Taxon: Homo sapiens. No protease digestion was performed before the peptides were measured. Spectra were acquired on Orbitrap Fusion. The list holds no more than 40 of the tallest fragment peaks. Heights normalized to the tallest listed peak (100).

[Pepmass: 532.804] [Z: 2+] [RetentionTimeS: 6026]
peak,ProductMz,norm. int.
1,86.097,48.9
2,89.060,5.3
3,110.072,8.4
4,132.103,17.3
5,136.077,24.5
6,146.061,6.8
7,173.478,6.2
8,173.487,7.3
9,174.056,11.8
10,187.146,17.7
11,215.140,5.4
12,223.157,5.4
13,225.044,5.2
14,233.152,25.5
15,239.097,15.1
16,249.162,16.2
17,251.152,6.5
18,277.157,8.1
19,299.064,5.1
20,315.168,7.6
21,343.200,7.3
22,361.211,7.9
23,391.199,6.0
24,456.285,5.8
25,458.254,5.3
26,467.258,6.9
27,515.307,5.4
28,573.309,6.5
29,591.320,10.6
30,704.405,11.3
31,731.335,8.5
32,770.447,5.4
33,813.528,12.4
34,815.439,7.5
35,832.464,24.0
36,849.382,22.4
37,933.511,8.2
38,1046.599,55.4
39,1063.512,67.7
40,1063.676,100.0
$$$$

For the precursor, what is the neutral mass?
Take the m/z, subtract 1.00728, multiply what remains by 2, and you get 1063.593 Da.

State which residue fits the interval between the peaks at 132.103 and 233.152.
The residue matching the gap of 101.049 is threonine (T), residue mass 101.048.

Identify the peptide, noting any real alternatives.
{"YLNSLLQTL": "almost certain"}

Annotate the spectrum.
imm L/I: 86.097
y1: 132.103
imm Y: 136.077
y2-H2O: 215.140
y2: 233.152
a2: 249.162
b2: 277.157
int. LNS: 315.168
y3-H2O: 343.200
y3: 361.211
b3: 391.199
y4-H2O: 456.285
b5-H2O: 573.309
b5: 591.320
b6: 704.405
y7-H2O: 770.447
b7-NH3: 815.439
b7: 832.464
b8: 933.511

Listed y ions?
y1, y2 and y3.